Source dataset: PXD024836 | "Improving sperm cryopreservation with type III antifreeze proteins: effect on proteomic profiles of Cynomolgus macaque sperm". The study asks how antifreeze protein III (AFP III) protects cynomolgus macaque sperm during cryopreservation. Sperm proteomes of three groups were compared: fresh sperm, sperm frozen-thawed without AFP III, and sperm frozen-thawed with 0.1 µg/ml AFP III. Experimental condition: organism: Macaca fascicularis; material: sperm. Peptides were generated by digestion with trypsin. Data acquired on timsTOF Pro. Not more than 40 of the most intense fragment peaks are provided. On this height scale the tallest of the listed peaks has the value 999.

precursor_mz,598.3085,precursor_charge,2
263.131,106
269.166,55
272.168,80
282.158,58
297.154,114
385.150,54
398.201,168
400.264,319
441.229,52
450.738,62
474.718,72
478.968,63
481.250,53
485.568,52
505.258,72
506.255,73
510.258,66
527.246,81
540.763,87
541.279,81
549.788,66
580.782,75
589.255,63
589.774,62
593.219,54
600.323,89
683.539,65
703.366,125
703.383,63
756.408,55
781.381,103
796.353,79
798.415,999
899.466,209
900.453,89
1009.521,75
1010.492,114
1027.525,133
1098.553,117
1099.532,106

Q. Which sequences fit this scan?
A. PAQTPWDKPR - very high, 99%

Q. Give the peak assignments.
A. 272.168 y2 | 400.264 y3 | 798.415 y6 | 899.466 y7 | 1027.525 y8 | 1098.553 y9 | 549.788 y9(2+) | 297.154 b3 | 398.201 b4 | 796.353 b7 | 781.381 y6-17 | 441.229 y7-18(2+) | 1009.521 y8-18 | 1010.492 y8-17 | 505.258 y8-18(2+) | 541.279 y9-17(2+)

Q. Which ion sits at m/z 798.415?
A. Identity of m/z 798.415: y6 - the last 6 residues (PWDKPR), charge 1+.

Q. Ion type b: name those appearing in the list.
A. b3, b4 and b7.

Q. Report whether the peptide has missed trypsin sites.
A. No missed cleavages.